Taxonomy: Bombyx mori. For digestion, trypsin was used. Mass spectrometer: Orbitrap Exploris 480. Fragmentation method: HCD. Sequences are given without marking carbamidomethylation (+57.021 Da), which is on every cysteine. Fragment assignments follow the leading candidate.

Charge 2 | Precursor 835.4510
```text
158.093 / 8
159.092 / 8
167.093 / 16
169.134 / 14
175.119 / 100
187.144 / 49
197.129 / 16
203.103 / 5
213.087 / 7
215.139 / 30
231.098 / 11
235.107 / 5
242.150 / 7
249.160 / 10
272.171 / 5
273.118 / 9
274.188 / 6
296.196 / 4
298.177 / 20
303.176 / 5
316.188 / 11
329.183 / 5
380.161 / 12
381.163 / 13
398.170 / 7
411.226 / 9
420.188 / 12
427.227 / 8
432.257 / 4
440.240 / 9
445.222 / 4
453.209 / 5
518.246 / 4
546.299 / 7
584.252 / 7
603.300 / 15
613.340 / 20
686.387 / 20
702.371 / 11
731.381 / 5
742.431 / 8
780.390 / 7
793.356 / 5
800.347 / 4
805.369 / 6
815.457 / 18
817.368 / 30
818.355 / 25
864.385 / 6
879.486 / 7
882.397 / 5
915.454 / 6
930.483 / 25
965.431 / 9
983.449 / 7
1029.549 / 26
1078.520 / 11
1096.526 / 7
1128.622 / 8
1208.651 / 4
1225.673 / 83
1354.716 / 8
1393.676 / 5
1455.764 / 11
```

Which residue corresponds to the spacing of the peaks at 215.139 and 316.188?
The difference is 101.049, which corresponds to threonine (T), residue mass 101.048.

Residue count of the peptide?
14 residues in total.

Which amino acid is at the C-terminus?
Arginine, i.e. R.

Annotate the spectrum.
175.119 = y1 +R, 303.176 = y2 +Q, 440.240 = y3 +H, 603.300 = y4 +Y, 702.371 = y5 +V, 815.457 = y6 +L, 930.483 = y7 +D, 1029.549 = y8 +V, 1128.622 = y9 +V, 1225.673 = y10 +P, 613.340 = y10^2+, 1354.716 = y11 +E, 1455.764 = y12 +T, 215.139 = b2 +TL, 316.188 = b3 +T, 158.093 = y1-NH3, 1208.651 = y10-NH3, 197.129 = b2-H2O, 298.177 = b3-H2O, 187.144 = a2, 203.103 = int(TE-CO), 213.087 = int(TE-H2O), 231.098 = int(TE), 296.196 = int(PVV), 411.226 = int(PVVD)

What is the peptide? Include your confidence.
TLTEPVVDLVYHQR (high, 99%)

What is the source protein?
Coronin (A0A8R2HNR1), residues 179 to 192 (not unique: other genes encoding it, 2).

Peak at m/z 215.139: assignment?
Ion b2 is the peak at m/z 215.139: the first 2 residues (TL), charge 1+.

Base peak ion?
Ion: y1. m/z: 175.119. Corresponds to the last residue (R), charge 1+.

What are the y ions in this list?
y1, y2, y3, y4, y5, y6, y7, y8, y9, y10, y11 and y12.